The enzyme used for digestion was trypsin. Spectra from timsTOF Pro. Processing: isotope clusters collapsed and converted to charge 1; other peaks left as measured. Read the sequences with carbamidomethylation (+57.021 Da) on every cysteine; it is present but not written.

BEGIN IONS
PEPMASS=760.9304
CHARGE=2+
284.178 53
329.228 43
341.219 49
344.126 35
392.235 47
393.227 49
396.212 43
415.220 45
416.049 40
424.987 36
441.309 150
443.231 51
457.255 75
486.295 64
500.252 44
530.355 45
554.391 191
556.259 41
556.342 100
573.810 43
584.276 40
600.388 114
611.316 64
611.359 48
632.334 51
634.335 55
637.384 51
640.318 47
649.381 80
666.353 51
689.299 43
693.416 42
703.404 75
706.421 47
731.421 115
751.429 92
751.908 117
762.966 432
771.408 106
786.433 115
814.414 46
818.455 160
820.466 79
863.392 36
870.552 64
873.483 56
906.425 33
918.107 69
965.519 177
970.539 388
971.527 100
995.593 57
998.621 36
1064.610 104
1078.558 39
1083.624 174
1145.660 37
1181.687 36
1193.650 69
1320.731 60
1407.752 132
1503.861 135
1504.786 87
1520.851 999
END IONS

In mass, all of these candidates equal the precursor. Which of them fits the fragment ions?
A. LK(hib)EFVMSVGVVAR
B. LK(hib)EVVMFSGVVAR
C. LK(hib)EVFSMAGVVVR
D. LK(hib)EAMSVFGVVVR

C, peptide LK(hib)EVFSMAGVVVR. In terms of matched b and y ions, the counts are 6 for A, 6 for B, 9 for C and 3 for D.

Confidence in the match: strong, 85%
Matched peaks:
556.34	b4
600.39	y6
703.40	b5
731.42	y7
818.46	y8
965.52	y9
1064.61	y10
1193.65	y11
1407.75	y12
1520.85	precursor